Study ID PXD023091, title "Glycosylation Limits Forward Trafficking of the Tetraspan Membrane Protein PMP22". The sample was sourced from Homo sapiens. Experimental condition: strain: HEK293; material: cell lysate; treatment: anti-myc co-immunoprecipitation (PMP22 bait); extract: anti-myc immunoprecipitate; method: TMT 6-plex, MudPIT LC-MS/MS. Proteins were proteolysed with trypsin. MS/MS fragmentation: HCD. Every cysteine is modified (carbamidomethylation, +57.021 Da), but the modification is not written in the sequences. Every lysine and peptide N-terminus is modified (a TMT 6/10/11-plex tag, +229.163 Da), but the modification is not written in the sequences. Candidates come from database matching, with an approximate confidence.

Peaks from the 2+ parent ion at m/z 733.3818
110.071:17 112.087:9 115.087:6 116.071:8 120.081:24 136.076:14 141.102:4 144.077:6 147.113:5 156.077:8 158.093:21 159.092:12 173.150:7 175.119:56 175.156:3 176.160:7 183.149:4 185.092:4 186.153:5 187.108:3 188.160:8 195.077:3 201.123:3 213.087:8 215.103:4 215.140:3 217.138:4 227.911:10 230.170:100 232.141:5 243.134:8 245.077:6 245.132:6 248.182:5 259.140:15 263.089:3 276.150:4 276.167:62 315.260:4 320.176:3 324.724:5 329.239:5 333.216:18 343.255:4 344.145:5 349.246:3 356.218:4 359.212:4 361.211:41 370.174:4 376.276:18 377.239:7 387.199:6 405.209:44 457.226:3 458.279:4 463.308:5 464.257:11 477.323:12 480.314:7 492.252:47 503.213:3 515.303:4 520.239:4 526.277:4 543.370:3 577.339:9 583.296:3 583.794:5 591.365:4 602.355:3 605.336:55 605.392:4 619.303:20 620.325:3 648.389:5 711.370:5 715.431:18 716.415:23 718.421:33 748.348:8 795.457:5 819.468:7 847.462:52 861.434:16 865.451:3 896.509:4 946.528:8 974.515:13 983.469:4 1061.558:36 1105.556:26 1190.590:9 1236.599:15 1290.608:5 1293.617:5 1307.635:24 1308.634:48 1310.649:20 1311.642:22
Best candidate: MMILEVDETR
Est. probability: 0.99
Mods: only the fixed ones
Chemical formula: C59[13C]4H109N14[15N]O20S2
Calculated monoisotopic mass: 1464.7519 Da
Intensity explained: 61%
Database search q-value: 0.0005
Stretches of unproven order: none
Peak identities: {"175.119": "y1 +R", "276.167": "y2 +T", "405.209": "y3 +E", "520.239": "y4 +D", "619.303": "y5 +V", "748.348": "y6 +E", "861.434": "y7 +L", "974.515": "y8 +I", "1105.556": "y9 +M", "361.211": "b1 +M", "492.252": "b2 +M", "605.336": "b3 +I", "718.421": "b4 +L", "847.462": "b5 +E", "946.528": "b6 +V", "1061.558": "b7 +D", "1190.590": "b8 +E", "158.093": "y1-NH3", "259.140": "y2-NH3", "387.199": "y3-H2O", "503.213": "y4-NH3", "333.216": "a1", "464.257": "a2", "577.339": "a3", "819.468": "a5", "187.108": "int. VD-CO", "215.103": "int. VD", "215.140": "int. LE-CO", "217.138": "int. MI-CO", "243.134": "int. LE", "245.077": "int. DE", "245.132": "int. MI", "344.145": "int. EVD", "356.218": "int. ILE", "457.226": "int. LEVD", "112.087": "immonium R-NH3", "230.170": "intact tag"}